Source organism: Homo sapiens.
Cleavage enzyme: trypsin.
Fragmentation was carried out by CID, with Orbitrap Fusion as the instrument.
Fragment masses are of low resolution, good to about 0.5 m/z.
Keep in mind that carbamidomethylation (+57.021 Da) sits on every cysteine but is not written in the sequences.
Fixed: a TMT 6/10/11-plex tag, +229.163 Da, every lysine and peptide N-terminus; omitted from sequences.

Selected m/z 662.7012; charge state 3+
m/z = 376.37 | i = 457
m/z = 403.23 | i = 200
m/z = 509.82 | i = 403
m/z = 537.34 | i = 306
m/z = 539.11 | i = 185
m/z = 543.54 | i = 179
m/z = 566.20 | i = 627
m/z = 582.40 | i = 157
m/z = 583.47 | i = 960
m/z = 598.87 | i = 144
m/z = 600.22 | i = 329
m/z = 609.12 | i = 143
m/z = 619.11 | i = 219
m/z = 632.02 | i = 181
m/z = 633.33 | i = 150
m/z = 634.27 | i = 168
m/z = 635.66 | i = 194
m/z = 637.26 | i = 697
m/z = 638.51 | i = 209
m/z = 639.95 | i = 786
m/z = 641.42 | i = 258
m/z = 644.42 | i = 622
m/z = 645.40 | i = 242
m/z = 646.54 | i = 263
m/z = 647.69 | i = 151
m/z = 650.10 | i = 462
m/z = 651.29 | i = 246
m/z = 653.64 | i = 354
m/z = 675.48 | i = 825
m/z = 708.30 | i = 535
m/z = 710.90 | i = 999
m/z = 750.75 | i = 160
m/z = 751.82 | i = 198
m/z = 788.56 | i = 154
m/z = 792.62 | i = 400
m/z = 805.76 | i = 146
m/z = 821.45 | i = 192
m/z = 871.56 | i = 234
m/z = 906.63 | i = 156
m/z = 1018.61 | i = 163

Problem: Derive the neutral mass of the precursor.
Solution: Computed: 1985.082 Da. Method: (m/z − 1.00728) × 3.

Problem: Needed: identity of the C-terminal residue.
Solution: R, that is, arginine.

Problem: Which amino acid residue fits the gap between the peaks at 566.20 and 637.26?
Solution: Difference 71.06, in line with alanine (A) (residue mass 71.04).

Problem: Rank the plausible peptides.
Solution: LINDSVFFLAAYDLR, 99%

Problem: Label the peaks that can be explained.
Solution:
y3 403.23
b7++ 509.82
y4 566.20
b8++ 583.47
y10-H2O++ 598.87
y5 637.26
b9++ 639.95
b10++ 675.48
y6 708.30
b11++ 710.90
b12++ 792.62
y7 821.45
b6 871.56
b14++ 906.63
b7 1018.61

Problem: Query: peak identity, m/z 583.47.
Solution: Peak m/z 583.47 -> b8++: the first 8 residues (LINDSVFF), charge 2+.

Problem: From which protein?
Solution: Tubulin-specific chaperone C (TBCC, Q15814), residues 97 to 111.

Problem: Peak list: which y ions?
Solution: y3, y4, y5, y6 and y7.

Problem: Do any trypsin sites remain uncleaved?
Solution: None.